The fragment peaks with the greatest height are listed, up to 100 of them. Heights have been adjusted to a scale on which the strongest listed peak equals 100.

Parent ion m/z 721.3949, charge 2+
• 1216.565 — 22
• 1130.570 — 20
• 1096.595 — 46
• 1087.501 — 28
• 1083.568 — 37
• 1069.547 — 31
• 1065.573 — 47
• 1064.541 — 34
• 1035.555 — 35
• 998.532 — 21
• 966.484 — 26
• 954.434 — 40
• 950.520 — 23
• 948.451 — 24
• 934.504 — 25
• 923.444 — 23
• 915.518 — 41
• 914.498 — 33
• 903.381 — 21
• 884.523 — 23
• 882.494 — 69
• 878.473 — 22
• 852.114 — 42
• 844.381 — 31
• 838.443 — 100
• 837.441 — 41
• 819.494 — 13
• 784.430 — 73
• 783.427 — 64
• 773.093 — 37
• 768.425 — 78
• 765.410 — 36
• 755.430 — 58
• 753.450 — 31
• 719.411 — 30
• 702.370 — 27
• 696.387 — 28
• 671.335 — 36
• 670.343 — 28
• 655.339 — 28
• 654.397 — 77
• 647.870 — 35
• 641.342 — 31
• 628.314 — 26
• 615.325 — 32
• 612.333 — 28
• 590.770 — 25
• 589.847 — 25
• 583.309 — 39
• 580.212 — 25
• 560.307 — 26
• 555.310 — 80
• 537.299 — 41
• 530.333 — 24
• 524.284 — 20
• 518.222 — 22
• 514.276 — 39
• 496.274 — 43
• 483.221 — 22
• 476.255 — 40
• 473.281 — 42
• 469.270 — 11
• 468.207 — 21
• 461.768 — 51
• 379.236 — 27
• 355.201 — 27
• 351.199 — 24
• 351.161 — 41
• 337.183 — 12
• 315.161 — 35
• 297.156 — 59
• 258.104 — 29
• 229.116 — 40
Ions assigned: 560.31 (y5) | 229.12 (b2) | 496.27 (b5) | 583.31 (b6) | 670.34 (b7) | 783.43 (b8) | 882.49 (b9) | 1083.57 (b11) | 755.43 (y7-NH3) | 765.41 (b8-H2O) | 1065.57 (b11-H2O)
Best hit: VEPAVSSIVNSIQV
Chance of being right: 0.99
Also possible: none
Mods: none
Formula: C63H108N16O22
Calculated mass: 1440.7824 Da
Explained intensity: 19%
From protein: Ribosome-binding protein 1 (Rrbp1, Q99PL5)
Location: 149-162
Species: Mus musculus
Precursor neutral mass: 1440.775 Da
Residues the ladder does not order: V1-E2, P3-V5, N10-S11, I12-V14

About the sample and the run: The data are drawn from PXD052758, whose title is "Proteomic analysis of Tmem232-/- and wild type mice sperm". The sample was obtained from Mus musculus. Conditions of this sample: material: sperm from caudal epididymis; time: 8 weeks old; multiplexed genotypes: Tmem232 knockout and wild type. The digesting enzyme was trypsin. Measured on timsTOF Pro. The peak lists were processed by MaxQuant, which moves fragments of known charge to their 1+ m/z.